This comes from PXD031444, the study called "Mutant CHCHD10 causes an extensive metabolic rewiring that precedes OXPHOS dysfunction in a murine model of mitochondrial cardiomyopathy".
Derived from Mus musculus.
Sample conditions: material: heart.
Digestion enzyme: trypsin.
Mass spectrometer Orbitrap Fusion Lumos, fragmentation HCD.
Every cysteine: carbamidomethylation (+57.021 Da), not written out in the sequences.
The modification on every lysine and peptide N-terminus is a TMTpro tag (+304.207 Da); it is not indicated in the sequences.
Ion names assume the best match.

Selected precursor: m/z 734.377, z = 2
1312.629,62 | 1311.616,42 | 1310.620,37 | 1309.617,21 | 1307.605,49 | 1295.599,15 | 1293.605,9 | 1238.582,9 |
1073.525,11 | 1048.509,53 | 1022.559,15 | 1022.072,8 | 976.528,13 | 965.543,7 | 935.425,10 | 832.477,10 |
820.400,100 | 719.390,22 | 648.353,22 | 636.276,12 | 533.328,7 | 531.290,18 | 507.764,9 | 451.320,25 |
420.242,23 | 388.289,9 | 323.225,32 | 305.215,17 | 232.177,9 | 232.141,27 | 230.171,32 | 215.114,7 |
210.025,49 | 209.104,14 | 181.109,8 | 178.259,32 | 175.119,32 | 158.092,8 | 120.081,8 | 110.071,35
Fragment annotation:
  175.12 y_1 +R
  232.14 y_2 +G
  636.28 y_6
  820.40 y_8 +AL
  935.43 y_9 +D
  1048.51 y_10 +I
  420.24 b_1 +N[Deamidated]
  533.33 b_2 +I
  648.35 b_3 +D
  719.39 b_4 +A
  832.48 b_5 +L
  976.53 b_7 +SG
  158.09 y_1-17
  215.11 y_2-17
  305.22 intact tag
Best hit: N[Deamidated]IDALSGMEGR - near certain
Bonds covered: 8 of 10; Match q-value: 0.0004; Protein's organism: Mus musculus; Precursor neutral mass: 1466.739 Da; Stretches of unproven order: S6-G7, M8-E9